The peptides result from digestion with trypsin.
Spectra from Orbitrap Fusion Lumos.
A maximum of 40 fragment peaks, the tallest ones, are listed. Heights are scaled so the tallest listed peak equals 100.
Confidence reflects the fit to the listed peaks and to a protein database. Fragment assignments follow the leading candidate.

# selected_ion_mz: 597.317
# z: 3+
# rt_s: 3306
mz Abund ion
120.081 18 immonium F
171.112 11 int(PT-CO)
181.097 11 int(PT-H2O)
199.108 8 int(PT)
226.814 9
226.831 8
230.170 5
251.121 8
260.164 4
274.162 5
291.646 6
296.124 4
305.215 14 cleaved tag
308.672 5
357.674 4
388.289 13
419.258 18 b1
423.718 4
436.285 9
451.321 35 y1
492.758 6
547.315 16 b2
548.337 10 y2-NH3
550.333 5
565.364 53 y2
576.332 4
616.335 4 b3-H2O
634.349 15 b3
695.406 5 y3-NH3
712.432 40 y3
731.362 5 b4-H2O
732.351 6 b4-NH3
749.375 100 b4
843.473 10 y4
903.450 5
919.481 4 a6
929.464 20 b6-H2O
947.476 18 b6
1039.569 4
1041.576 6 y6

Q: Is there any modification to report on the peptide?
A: Yes, it is modified: a TMTpro tag on the N-terminus and a TMTpro tag on K10.

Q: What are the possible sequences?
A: (+304.21)-NQSDPTMFNK(+304.21)
Estimated confidence: very strong
Not ruled out: n/a